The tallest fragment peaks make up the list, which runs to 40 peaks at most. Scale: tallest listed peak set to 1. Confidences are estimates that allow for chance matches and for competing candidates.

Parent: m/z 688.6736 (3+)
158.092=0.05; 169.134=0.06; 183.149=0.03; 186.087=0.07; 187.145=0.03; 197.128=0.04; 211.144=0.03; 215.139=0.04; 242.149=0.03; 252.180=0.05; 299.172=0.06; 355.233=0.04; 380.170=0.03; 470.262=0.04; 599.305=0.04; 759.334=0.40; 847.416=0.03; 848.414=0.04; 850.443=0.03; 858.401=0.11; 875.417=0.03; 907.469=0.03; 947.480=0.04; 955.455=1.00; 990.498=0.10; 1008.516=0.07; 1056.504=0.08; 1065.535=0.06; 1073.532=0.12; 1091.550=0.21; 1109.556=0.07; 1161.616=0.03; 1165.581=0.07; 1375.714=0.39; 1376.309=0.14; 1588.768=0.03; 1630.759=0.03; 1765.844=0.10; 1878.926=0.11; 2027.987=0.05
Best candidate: NALVSHLDGTTPVC(+57.02)EDIGR(+10.01)
Conf.: secure, 99%
Competing matches: none close
Modifications: carbamidomethylation on C14 and a heavy SILAC label on R19 | Calculated mass: 2062.9981 Da | Mass error: +0.4 ppm | Matched intensity: 69% | Protein match: Cytochrome b-c1 complex subunit 1, mitochondrial (UQCRC1, P31930) | Taxon: Homo sapiens | Neutral mass: 2062.999 Da | Residues the ladder does not order: N1-A2, V4-D8, G18-R19
Fragment assignments:
242.149	y2
355.233	y3
470.262	y4
599.305	y5
759.334	y6
380.170	y6^2
858.401	y7
955.455	y8
1056.504	y9
1765.844	y16
1878.926	y17
186.087	b2
299.172	b3
850.443	b8
907.469	b9
1008.516	b10
1109.556	b11
990.498	b10-H2O
1091.550	b11-H2O
158.092	a2
169.134	PV-CO internal
197.128	PV internal

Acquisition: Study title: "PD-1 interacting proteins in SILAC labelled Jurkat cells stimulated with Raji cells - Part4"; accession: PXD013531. The sample was prepared from Homo sapiens. Sample details: strain: Jurkat T cells with heavy-labelled Raji B cells; material: PD-1-OST affinity-purified complexes from cell lysate; extract: Strep-Tactin affinity purification. Enzyme: trypsin. Data were collected on Orbitrap Fusion Lumos. Fragments with a clear isotope pattern were recalculated as singly charged ions.